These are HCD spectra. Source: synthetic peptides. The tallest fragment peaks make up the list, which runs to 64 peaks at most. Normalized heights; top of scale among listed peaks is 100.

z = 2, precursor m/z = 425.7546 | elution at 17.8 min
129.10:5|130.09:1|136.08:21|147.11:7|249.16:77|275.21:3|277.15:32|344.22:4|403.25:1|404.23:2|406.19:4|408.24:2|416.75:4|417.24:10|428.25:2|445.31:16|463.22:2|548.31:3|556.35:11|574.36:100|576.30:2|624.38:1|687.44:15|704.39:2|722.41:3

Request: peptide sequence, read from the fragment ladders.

With a charge of 2+, the precursor at m/z 425.7546 amounts to 849.495 Da as a neutral molecule.

y ions, from the C-terminus, starting at water plus a proton (19.018):
y1 147.11: +128.09 = K
y2 275.21: +128.10 = K
y4 445.31: +170.10 = a gap (could be A + V, or G + L/I, in either order)
y5 574.36: +129.05 = E
y6 687.44: +113.08 = L/I
Final y -> MH+: 163.06 = Y

Beginning at a proton (1.007), read the b ions from the N-terminus:
b2 277.15: +276.14 = a gap (could be L/I + Y, in either order)
b3 406.19: +129.04 = E
b4 463.22: +57.03 = G
b5 576.30: +113.08 = L/I
b6 704.39: +128.09 = K
Beyond the last b ion, up to the whole peptide (MH+, less water): 128.10 = K

The peptide assignment is YIEGLKK, for which the calculated mass is 849.496 Da. Telling L from I takes more than these masses.

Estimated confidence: high
Peak identities: 129.10 [y1-18]; 130.09 [y1-17]; 136.08 [imm. Y]; 147.11 [y1]; 249.16 [a2]; 275.21 [y2]; 277.15 [b2]; 344.22 [y6^2]; 406.19 [b3]; 416.75 [precursor-18^2]; 417.24 [precursor-17^2]; 445.31 [y4]; 463.22 [b4]; 548.31 [a5]; 556.35 [y5-18]; 574.36 [y5]; 576.30 [b5]; 687.44 [y6]; 704.39 [b6]